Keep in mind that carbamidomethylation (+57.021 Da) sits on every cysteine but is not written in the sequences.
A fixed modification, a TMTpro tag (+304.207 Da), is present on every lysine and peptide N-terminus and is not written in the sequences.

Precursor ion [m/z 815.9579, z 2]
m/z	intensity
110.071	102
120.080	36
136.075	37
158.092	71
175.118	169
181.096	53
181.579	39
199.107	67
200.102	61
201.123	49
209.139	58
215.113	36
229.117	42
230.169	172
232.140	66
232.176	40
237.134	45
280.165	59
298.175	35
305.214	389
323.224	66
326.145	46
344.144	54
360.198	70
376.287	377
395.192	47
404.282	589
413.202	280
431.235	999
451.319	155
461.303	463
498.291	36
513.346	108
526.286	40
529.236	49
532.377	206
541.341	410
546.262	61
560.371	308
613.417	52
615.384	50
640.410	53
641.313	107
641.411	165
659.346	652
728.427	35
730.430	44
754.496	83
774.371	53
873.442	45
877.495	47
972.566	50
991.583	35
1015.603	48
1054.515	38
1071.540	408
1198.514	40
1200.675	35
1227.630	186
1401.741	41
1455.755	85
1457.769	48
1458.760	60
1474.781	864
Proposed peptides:
- VGVPTVDLDAQGR: almost certain, 99%
Mods: only the fixed ones
Intensity explained: 66%
Measured neutral mass: 1629.901 Da
Residues the ladder does not order: P4-T5
Peak identities:
175.118: y1
232.140: y2
360.198: y3
431.235: y4
546.262: y5
659.346: y6
774.371: y7
873.442: y8
1071.540: y10
1227.630: y12
404.282: b1
461.303: b2
560.371: b3
972.566: b7
1200.675: b9
158.092: y1-NH3
215.113: y2-NH3
529.236: y5-NH3
1054.515: y10-NH3
376.287: a1
532.377: a3
181.096: int PT-H2O
199.107: int PT
200.102: int AQ
201.123: int TV
229.117: int DL
280.165: int VPT-H2O
298.175: int VPT
344.144: int DLD
413.202: int PTVD
526.286: int PTVDL
641.313: int PTVDLD
305.214: intact tag

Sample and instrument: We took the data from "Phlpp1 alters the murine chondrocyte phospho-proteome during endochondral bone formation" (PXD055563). The sample material stems from Mus musculus. The protease used was trypsin. These spectra were measured on Orbitrap Fusion Lumos.